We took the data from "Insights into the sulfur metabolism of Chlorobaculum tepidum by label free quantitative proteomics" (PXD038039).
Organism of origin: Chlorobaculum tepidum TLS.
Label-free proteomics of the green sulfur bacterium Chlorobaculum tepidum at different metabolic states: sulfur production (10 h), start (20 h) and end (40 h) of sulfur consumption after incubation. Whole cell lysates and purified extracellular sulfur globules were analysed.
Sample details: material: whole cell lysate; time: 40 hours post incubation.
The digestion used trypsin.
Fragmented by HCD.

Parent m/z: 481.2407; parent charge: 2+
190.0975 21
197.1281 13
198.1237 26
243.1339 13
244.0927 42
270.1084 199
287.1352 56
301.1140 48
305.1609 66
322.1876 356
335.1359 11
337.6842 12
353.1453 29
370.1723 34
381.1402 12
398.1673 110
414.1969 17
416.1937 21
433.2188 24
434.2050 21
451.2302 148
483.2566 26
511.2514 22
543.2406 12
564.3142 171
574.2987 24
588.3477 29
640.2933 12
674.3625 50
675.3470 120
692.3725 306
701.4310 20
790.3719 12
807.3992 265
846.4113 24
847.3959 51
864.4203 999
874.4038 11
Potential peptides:
1. PGDQIEFR 99%
Mods: none; Chemical formula: C42H64N12O14; Calculated monoisotopic mass: 960.4665 Da; Precursor mass error: +0.4 ppm; Matched intensity: 92%; Bonds covered: 6 of 7; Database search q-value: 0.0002; Protein match: Small ribosomal subunit protein uS4 (rpsD, P59129); Residues: 136-143; Protein's organism: Chlorobaculum tepidum; Precursor neutral mass: 960.467 Da; Specificity: one end was not made by the enzyme; Order not fixed by the main ion series: F7-R8
Peaks accounted for:
y2 +FR: 322.1876
y3 +E: 451.2302
y4 +I: 564.3142
y5 +Q: 692.3725
y6 +D: 807.3992
y7 +G: 864.4203
b3 +PGD: 270.1084
b4 +Q: 398.1673
b5 +I: 511.2514
b6 +E: 640.2933
y2-NH3: 305.1609
y3-H2O: 433.2188
y3-NH3: 434.2050
y5-H2O: 674.3625
y5-NH3: 675.3470
y5-H2O^2+: 337.6842
y6-NH3: 790.3719
y7-H2O: 846.4113
y7-NH3: 847.3959
b4-NH3: 381.1402
a4: 370.1723
a5: 483.2566
int. IE: 243.1339
int. DQ: 244.0927
int. GDQ: 301.1140
int. GDQI: 414.1969